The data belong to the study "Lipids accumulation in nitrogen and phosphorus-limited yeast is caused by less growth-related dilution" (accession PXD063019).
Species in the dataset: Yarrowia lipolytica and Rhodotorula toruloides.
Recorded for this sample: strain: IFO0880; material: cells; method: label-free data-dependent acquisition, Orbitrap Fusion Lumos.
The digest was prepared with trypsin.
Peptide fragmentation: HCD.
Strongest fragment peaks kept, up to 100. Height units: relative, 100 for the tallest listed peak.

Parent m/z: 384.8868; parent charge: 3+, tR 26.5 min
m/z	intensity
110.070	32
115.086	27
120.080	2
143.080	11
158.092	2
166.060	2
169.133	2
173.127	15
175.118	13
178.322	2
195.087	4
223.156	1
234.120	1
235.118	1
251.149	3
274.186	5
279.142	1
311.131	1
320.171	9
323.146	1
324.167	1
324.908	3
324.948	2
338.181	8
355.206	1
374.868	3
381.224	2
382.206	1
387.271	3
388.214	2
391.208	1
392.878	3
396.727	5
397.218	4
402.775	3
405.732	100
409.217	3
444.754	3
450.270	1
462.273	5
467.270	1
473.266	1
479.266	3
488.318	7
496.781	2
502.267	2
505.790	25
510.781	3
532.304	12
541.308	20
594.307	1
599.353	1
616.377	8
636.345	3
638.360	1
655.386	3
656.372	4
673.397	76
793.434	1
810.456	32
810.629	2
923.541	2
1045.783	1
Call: AASIHGQTLVR (prob. 0.99)
Modified residues: none
Chemical formula: C49H85N17O15
Matched intensity: 86%
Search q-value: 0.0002
Observed mass: 1151.639 Da
Specificity: one end was not made by the enzyme
Stretches of unproven order: none
Identified fragments: [(405.73, "y7^2"), (673.40, "y6"), (810.46, "y7"), (110.07, "imm. H"), (115.09, "a2"), (505.79, "y9^2"), (541.31, "y10^2"), (175.12, "y1"), (532.30, "y10-H2O^2"), (143.08, "b2"), (320.17, "SIH-H2O internal"), (616.38, "y5"), (338.18, "SIH internal"), (488.32, "y4"), (274.19, "y2"), (462.27, "y8^2"), (396.73, "y7-H2O^2"), (397.22, "y7-NH3^2"), (195.09, "HG internal"), (656.37, "y6-NH3"), (387.27, "y3"), (251.15, "IH internal"), (409.22, "ASIH internal"), (655.39, "y6-H2O"), (496.78, "y9-H2O^2"), (158.09, "y1-NH3"), (923.54, "y8"), (599.35, "y5-NH3"), (323.15, "HGQ internal"), (324.17, "b7-H2O^2"), (793.43, "y7-NH3"), (223.16, "IH-CO internal")]